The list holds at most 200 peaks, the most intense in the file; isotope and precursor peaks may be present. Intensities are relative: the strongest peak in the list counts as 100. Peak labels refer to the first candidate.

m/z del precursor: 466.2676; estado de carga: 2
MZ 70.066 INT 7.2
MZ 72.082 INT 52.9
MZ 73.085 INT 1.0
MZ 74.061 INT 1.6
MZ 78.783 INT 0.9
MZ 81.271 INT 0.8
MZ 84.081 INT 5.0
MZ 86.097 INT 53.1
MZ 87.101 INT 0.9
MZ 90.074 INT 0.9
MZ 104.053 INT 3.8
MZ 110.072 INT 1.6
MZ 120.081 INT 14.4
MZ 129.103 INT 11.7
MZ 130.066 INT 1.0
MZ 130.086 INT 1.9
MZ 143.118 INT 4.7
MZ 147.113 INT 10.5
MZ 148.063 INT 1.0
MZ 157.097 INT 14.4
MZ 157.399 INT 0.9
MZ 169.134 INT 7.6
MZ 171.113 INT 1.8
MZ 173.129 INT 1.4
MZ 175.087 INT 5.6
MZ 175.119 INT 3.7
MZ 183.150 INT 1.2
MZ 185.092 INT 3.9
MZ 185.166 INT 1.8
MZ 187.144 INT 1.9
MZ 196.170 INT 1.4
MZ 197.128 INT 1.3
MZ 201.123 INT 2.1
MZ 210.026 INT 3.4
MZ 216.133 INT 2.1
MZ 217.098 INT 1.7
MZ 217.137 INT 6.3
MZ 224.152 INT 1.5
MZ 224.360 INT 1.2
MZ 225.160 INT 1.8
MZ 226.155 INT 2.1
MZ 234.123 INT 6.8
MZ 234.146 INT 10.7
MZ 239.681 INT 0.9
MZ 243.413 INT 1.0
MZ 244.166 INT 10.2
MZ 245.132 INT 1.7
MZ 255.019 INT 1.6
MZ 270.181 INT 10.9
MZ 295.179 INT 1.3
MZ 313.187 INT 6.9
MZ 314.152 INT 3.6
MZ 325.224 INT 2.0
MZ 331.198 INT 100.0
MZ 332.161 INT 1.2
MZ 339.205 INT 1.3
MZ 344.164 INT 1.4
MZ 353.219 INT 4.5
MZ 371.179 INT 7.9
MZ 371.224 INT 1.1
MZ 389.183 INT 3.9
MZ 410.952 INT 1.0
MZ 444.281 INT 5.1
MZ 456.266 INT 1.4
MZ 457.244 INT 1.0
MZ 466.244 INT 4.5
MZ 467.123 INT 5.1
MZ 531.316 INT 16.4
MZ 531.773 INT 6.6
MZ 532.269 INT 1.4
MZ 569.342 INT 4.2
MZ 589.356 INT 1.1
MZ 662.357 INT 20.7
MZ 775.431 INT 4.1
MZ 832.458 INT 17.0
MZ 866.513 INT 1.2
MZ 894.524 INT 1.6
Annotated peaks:
y1 +K: 147.113
y2 +S: 234.146
y3 +P: 331.198
y4 +I: 444.281
y5 +S: 531.316
y6 +M: 662.357
y7 +L: 775.431
y8 +G: 832.458
b2 +VG: 157.097
b3 +L: 270.181
y1-17: 130.086
y2-18: 216.133
y3-18: 313.187
a2: 129.103
int(GL-28): 143.118
int(GL): 171.113
int(SI-28): 173.129
int(PS): 185.092
int(SI): 201.123
int(LM-28): 217.137
int(LM): 245.132
int(LMS-18): 314.152
int(LMS): 332.161
int(GLMS): 389.183
immonium P: 70.066
immonium V: 72.082
immonium K-17: 84.081
immonium L/I: 86.097
immonium M: 104.053
immonium V 13C: 73.085
immonium L/I 13C: 87.101
Best match: VGLMSIPSK
Conf.: 0.99
Modified residues: none; Elemental formula: C41H74N10O12S; Precursor error: -0.2 ppm; Share of listed intensity explained: 75%; Bond coverage: 8 of 8; Protein: Eukaryotic translation initiation factor 3 subunit B (PRT1, A0A2J8DTU9); Precursor neutral mass: 930.521 Da; Stretches of unproven order: none

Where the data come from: The sample analysed here came from Verticillium dahliae JR2. The sample: strain: JR2; material: mycelium; medium: potato dextrose medium; time: 72 h growth; extract: GFP-Trap affinity pull-down. The digest was prepared with trypsin. The experiment used Q Exactive HF as its mass spectrometer. The peak lists were processed by MaxQuant, which moves fragments of known charge to their 1+ m/z.